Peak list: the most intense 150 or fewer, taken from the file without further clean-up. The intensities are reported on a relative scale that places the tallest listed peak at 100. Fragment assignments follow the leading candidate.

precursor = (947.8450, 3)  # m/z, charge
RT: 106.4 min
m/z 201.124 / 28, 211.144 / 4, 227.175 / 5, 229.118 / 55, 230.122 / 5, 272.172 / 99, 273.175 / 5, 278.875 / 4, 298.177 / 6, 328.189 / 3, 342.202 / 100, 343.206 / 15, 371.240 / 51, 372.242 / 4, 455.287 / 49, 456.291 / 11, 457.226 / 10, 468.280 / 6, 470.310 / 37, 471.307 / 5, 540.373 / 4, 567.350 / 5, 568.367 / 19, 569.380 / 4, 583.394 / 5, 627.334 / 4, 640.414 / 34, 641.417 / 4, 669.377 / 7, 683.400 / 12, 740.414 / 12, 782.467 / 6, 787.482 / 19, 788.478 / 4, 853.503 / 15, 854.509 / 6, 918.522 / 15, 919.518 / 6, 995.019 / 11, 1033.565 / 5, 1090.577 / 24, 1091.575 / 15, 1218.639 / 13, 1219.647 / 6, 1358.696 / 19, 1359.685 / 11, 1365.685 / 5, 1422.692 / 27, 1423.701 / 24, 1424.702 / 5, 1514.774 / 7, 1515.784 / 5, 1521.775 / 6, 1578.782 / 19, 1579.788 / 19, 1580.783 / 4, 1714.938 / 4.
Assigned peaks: 272.172 y2 +PR, 371.240 y3 +V, 470.310 y4 +V, 583.394 y5 +I, 640.414 y6 +G, 787.482 y7 +F, 918.522 y8 +M, 1090.577 y10 +GD, 1218.639 y11 +Q, 1422.692 y13 +GM(ox), 1521.775 y14 +V, 1578.782 y15 +G, 995.019 y19^2, 229.118 b2 +DL, 342.202 b3 +L, 455.287 b4 +L, 568.367 b5 +L, 683.400 b6 +D, 782.467 b7 +V, 853.503 b8 +A, 1358.696 y13-CH4SO, 1514.774 y15-CH4SO, 201.124 a2, 540.373 a5, 211.144 internal-PL, 227.175 internal-LL, 298.177 internal-PLS, 328.189 internal-LDV, 468.280 internal-PLSLG, 567.350 internal-PLSLGV, 230.122 b2 M+1, 273.175 y2 M+1, 343.206 b3 M+1, 372.242 y3 M+1, 456.291 b4 M+1, 641.417 y6 M+1, 854.509 b8 M+1, 919.518 y8 M+1, 1091.575 y10 M+1, 1219.647 y11 M+1, 1423.701 y13 M+1, 1424.702 y13 M+2, 1515.784 y15-CH4SO M+1, 1579.788 y15 M+1, 1580.783 y15 M+2
Leading candidate: DLLLLDVAPLSLGVGM(ox)QGDMFGIVVPR - 0.99
Modifications: oxidation on M16 | Chemical formula: C128H213N31O37S2 | Precursor error: -1.7 ppm | Backbone bonds with an ion: 19 of 26 | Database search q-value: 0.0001 | Organism: Saccharomyces cerevisiae | Order not fixed by the main ion series: D1-L2, P9-L12, G15-M16, G18-D19, P26-R27

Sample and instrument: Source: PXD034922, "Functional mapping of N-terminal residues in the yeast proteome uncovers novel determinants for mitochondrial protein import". In terms of species, the sample is from Saccharomyces cerevisiae. Recorded for this sample: strain: BY4741; material: cells; genotype: NAT3-protein A tagged; treatment: bait Nat3p (NatB); extract: IgG affinity purification of translating ribosomes (sel-TRAP). Proteins were cut into peptides with trypsin. The measurements used Q Exactive as the mass spectrometer and HCD for fragmentation.